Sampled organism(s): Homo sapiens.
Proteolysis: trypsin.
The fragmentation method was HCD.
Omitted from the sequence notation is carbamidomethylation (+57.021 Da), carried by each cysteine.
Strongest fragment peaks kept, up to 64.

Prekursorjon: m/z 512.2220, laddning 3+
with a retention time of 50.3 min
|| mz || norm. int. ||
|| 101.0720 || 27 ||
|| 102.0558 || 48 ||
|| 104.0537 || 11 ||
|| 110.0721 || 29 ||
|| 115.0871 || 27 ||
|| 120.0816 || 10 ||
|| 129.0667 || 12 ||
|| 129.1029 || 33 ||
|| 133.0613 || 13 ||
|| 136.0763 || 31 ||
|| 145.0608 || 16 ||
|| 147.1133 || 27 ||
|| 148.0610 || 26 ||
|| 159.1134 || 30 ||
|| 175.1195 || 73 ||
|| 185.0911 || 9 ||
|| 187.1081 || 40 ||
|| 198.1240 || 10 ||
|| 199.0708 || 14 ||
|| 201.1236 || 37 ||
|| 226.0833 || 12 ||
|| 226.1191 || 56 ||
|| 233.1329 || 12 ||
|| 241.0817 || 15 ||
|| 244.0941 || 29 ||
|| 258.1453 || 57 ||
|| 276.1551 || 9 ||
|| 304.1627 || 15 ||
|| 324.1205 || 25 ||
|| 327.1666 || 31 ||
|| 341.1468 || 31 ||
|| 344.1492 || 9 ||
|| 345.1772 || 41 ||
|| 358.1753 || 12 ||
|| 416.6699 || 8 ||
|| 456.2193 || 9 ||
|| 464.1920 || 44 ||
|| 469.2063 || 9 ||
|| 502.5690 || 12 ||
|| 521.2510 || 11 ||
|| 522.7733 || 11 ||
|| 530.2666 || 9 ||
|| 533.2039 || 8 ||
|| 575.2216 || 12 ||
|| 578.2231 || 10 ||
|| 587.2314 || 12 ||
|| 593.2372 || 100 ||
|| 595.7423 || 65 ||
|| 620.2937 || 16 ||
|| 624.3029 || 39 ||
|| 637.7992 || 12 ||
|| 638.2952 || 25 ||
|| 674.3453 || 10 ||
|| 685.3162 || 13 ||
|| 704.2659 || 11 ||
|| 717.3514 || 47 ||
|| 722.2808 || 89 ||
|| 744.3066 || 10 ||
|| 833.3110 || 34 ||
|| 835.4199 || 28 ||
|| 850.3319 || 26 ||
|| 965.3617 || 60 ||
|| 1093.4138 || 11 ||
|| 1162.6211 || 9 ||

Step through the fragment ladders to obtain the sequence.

Converting the precursor at m/z 512.2220 (3+) to neutral mass gives 1533.644 Da.

y series, read from the C-terminus, starting from water plus a proton (19.018):
y1 175.1195: +156.1017 = R
y2 304.1627: +129.0432 = E
y3 464.1920: +160.0293 = C(+57.02)
y4 593.2372: +129.0452 = E
y5 722.2808: +129.0436 = E
y6 850.3319: +128.0511 = Q
y7 965.3617: +115.0298 = D
y8 1093.4138: +128.0521 = Q
The gap from the last y ion to the whole peptide (MH+) is 441.24, which corresponds to residues not identified by this step

b-ion ladder, read starting at the N-terminus, from a single proton (1.007):
b2 145.0608: +144.0535 = maybe G + S; order not shown
b3 258.1453: +113.0845 = L/I
b4 345.1772: +87.0319 = S
b 685.3162: +340.1390 = residues not identified by this step

b 345.1772 plus y 1093.4138 differs from the neutral mass plus two protons by 97.07 = P

What the steps support is {144.0535}LSPQDQEECER; they leave the rest open. Read L as L or I.

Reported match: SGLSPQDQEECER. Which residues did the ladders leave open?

Gap 144.0535 -> SG (144.053)
Total: 1533.637 Da calculated, 1533.644 Da from the precursor.

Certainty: 0.99
Peak assignments: 175.1195 = y1, 304.1627 = y2, 464.1920 = y3, 593.2372 = y4, 722.2808 = y5, 850.3319 = y6, 965.3617 = y7, 1093.4138 = y8, 595.7423 = y9^2, 145.0608 = b2, 258.1453 = b3, 345.1772 = b4, 685.3162 = b7, 575.2216 = y4-18, 704.2659 = y5-18, 833.3110 = y6-17, 416.6699 = y6-18^2, 587.2314 = y9-17^2, 327.1666 = b4-18, 185.0911 = internal-SP, 198.1240 = internal-PQ-28, 201.1236 = internal-LS, 226.1191 = internal-PQ, 244.0941 = internal-QD, 341.1468 = internal-PQD, 469.2063 = internal-PQDQ, 101.0720 = immonium Q, 102.0558 = immonium E